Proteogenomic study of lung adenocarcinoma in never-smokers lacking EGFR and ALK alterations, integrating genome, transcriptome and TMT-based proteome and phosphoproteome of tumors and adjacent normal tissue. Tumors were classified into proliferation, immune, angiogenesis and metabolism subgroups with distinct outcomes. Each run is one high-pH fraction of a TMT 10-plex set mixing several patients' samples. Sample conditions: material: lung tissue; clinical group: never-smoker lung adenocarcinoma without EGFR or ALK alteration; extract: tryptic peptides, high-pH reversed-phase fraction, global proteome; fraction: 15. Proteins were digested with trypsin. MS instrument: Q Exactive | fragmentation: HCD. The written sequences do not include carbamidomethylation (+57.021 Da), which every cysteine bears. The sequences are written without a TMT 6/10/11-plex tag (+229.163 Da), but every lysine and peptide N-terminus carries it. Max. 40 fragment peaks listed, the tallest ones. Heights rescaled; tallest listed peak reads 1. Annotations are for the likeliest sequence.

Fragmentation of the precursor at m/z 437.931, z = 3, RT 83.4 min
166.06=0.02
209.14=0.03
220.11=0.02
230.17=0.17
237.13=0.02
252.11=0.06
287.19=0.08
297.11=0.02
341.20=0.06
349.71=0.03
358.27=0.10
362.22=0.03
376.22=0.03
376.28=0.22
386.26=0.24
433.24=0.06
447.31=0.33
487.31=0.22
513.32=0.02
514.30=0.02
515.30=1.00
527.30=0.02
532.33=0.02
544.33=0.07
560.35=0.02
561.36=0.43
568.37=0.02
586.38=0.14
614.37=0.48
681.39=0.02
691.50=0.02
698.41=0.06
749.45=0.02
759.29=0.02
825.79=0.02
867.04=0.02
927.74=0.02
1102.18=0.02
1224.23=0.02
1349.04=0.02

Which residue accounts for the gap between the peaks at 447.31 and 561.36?
The two peaks differ by 114.05; this matches asparagine (N), residue mass 114.04.

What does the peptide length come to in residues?
8 residues in total.

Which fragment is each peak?
376.28	y1 +K
447.31	y2 +A
561.36	y3 +N
698.41	y4 +H
349.71	y4++
287.19	b1 +G
386.26	b2 +V
515.30	b3 +E
614.37	b4 +V
376.22	b5++ +H
433.24	b6++ +N
544.33	y3-NH3
681.39	y4-NH3
341.20	y4-NH3++
358.27	a2
487.31	a3
586.38	a4
209.14	internal-VH-CO
237.13	internal-VH
252.11	internal-HN
230.17	intact tag

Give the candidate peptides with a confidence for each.
GVEVHNAK
Match confidence: secure

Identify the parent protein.
Immunoglobulin gamma-1 heavy chain (P0DOX5), residues 283 to 290; number of other genes with the same peptide: 4.